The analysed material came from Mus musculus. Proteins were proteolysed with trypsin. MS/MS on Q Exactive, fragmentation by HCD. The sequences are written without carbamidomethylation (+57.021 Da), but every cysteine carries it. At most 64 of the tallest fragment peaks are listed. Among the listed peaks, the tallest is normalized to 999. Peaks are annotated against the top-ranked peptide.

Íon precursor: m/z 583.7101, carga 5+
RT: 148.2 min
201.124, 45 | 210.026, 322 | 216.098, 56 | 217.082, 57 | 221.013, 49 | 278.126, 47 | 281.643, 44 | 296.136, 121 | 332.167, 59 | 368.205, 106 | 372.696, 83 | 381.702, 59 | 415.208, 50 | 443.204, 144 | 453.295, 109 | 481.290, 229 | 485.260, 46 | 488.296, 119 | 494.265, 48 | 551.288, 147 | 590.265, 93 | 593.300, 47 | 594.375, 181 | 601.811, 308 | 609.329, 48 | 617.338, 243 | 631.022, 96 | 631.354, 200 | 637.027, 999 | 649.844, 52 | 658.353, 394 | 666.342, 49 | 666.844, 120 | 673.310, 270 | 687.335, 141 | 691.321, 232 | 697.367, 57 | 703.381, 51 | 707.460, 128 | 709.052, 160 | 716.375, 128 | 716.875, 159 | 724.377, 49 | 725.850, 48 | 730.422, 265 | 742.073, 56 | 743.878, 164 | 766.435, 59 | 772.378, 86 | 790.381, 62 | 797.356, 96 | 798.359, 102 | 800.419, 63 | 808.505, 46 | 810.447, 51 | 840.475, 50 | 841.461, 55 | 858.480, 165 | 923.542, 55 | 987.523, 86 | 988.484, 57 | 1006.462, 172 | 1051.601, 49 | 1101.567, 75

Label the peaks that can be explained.
488.30 -> y4; 617.34 -> y5; 730.42 -> y6; 858.48 -> y7; 987.52 -> y8; 494.27 -> y8++; 1101.57 -> y9; 551.29 -> y9++; 601.81 -> y10++; 658.35 -> y11++; 637.03 -> y16+++; 709.05 -> y18+++; 742.07 -> y19+++; 296.14 -> b3; 443.20 -> b4; 691.32 -> b6; 1006.46 -> b9; 687.34 -> b12++; 743.88 -> b13++; 800.42 -> b14++; 840.48 -> y7-H2O; 841.46 -> y7-NH3; 485.26 -> y8-H2O++; 593.30 -> y10-NH3++; 649.84 -> y11-NH3++; 278.13 -> b3-H2O; 673.31 -> b6-H2O; 772.38 -> b7-H2O; 415.21 -> a4; 201.12 -> TV internal; 216.10 -> TN internal; 217.08 -> TD internal; 368.21 -> PRN internal; 481.29 -> PRNI internal; 594.38 -> PRNIL internal; 707.46 -> PRNILL internal

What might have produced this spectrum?
ASHFFTVTDPRNILLTNEQLENARK
Estimated probability: 0.99

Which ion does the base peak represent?
Ion: y16+++. m/z: 637.027. Corresponds to the last 16 residues (PRNILLTNEQLENARK), charge 3+.